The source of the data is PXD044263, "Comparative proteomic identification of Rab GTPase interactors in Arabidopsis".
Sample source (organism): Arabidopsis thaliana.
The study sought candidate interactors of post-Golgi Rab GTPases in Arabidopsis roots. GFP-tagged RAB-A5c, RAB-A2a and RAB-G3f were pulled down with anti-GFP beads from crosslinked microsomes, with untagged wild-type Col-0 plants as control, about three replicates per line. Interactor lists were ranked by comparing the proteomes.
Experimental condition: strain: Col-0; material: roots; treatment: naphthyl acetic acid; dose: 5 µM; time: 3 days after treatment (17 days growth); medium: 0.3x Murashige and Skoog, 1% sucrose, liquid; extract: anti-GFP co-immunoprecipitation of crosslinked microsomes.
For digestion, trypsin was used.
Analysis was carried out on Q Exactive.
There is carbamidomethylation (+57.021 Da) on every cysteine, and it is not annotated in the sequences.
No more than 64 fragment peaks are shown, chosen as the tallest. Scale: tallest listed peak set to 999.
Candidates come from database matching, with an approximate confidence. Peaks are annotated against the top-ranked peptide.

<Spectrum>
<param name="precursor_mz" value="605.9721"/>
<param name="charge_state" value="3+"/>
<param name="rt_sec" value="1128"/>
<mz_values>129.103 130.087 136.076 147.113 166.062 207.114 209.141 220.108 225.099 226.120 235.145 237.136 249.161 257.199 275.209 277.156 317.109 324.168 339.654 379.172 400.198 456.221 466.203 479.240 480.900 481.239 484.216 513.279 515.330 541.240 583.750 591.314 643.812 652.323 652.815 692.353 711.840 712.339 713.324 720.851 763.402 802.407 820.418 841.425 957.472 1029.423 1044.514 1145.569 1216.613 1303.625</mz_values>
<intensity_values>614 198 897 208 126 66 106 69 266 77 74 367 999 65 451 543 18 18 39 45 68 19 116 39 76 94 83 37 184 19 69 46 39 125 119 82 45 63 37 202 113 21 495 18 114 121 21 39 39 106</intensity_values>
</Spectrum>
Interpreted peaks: 147.11: y1, 275.21: y2, 591.31: y5, 692.35: y6, 763.40: y7, 820.42: y8, 957.47: y9, 479.24: y9^2, 1044.51: y10, 1145.57: y11, 1216.61: y12, 1303.63: y13, 652.32: y13^2, 720.85: y14^2, 480.90: y14^3, 277.16: b2, 513.28: b4, 129.10: y1-18, 130.09: y1-17, 257.20: y2-18, 802.41: y8-18, 643.81: y13-17^2, 711.84: y14-18^2, 712.34: y14-17^2, 841.43: b8-18, 249.16: a2, 209.14: internal-VH-28, 225.10: internal-HS, 237.14: internal-VH, 317.11: internal-SND, 324.17: internal-VHS, 400.20: internal-YVH, 136.08: imm Y, 481.24: y14^3+i
Putative peptide: LYVHSATSHGATSNDKK
Certainty: very high, 99%
Modifications: none; Theoretical neutral mass: 1814.8911 Da; Precursor mass error: +1.8 ppm; Explained intensity: 84%; Backbone bonds with an ion: 13 of 16; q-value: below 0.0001; Neutral mass: 1814.894 Da